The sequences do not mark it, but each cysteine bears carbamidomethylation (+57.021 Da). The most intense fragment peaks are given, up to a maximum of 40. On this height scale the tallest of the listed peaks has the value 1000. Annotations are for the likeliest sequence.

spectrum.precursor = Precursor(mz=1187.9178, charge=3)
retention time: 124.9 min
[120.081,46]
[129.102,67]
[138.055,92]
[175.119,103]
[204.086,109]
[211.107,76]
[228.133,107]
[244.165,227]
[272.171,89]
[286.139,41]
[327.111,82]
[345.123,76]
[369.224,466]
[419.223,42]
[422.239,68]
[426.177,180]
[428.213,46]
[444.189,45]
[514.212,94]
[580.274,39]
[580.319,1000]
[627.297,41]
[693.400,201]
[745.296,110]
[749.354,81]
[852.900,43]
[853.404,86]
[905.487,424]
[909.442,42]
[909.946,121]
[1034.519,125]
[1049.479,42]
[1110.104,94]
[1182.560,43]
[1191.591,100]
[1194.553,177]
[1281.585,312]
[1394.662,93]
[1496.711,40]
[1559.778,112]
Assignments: 120.081: immonium F | 175.119: y1 | 211.107: b2-NH3 | 228.133: b2 | 272.171: y2 | 286.139: TPS internal | 369.224: y3 | 422.239: IPNP internal | 428.213: b4 | 514.212: PSEAE internal | 580.319: y5 | 627.297: PSEAEI internal | 693.400: y6 | 852.900: b16++ | 853.404: b16++ M+1 | 905.487: y8 | 909.442: b17++ | 909.946: b17++ M+1 | 1034.519: y9 | 1191.591: b11 | 1194.553: y10 | 1281.585: y11 | 1394.662: y12
Possible sequences: {"VQAEYNSIKGTPSEAEIFTTLSCEPDIPNPPR at M+1": "90%"}
PTMs: only the fixed ones
Elemental formula: C155H242N40O54S
Monoisotopic mass: 3559.7141 Da
Bonds covered: 15 of 31
Protein's organism: Homo sapiens
Measured neutral mass: 3560.732 Da (M+1 peak)

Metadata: Material from Homo sapiens was analysed. Sample details: method: strong cation exchange fractionation; extract: strong cation exchange peptide fraction; fraction: SCX fraction 4. Cleavage enzyme: trypsin. Ions fragmented via HCD.